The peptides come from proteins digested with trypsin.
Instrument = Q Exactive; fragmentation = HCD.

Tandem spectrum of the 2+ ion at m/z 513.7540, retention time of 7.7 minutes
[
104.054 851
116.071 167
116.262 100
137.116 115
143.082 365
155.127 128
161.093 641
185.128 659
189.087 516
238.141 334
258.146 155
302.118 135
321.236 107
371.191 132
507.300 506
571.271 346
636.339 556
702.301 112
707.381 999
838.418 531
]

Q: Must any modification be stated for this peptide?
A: Yep: a heavy SILAC label on R8 and a heavy SILAC label on K9.

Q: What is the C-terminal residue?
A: Lysine [K].

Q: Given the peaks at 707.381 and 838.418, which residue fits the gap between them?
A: Taking the difference yields 131.037, in agreement with methionine (M), residue mass 131.040.

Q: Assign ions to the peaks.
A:
y1 +K[Label:13C(6)15N(2)] 155.127
y2 +R[Label:13C(6)15N(4)] 321.236
y4 +GE 507.300
y5 +E 636.339
y6 +A 707.381
y7 +M 838.418
b2 +TS 189.087
y1-H2O 137.116
b3-H2O 302.118
a2 161.093
M immonium 104.054

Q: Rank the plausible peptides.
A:
1) TSMAEGER[Label:13C(6)15N(4)]K[Label:13C(6)15N(2)]: secure

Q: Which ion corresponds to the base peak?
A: The peak at m/z 707.381 belongs to y6, i.e. the last 6 residues (AEGERK), charge 1+.

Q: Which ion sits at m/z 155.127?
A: m/z 155.127 represents y1, namely the last residue (K), charge 1+.

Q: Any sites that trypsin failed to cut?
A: No site was missed.

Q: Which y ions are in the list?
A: y1, y2, y4, y5, y6 and y7.